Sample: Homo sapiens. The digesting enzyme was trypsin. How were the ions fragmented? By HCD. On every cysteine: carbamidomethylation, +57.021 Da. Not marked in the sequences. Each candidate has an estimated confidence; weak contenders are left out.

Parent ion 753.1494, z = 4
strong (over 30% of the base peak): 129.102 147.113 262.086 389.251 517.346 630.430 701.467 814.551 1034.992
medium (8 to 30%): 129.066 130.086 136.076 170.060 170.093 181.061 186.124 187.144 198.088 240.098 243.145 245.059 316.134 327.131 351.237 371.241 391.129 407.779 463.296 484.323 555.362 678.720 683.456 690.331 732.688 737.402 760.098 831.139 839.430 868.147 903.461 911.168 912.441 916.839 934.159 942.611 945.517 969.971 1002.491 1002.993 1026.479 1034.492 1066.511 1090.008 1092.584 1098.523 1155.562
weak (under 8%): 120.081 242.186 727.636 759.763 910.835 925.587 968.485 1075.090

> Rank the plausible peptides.
- NM[+15.9949]EQTIKDLQHRLDEAEQIALKGGKK [99%]

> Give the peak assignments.
129.102: y(1)-H2O, 130.086: y(1)-NH3, 147.113: y(1), 186.124: internal KG, 198.088: b(2)-CH4SO, 242.186: internal IK, 243.145: internal KGG, 245.059: b(2)-NH3, 262.086: b(2), 327.131: b(3)-CH4SO, 351.237: y(7)(2+), 371.241: y(4)-H2O, 389.251: y(4), 391.129: b(3), 407.779: y(8)(2+), 463.296: y(9)-NH3(2+), 517.346: y(5), 630.430: y(6), 678.720: y(18)(3+), 701.467: y(7), 732.688: b(18)(3+), 759.763: y(20)(3+), 760.098: y(20)(3+) M+1, 814.551: y(8), 831.139: y(22)(3+), 912.441: b(8)-CH4SO, 916.839: y(24)(3+), 925.587: y(9)-NH3, 942.611: y(9), 969.971: b(16)(2+), 1034.492: b(17)(2+), 1034.992: b(17)(2+) M+1, 1075.090: y(19)(2+), 1090.008: b(18)-NH3(2+), 1098.523: b(18)(2+)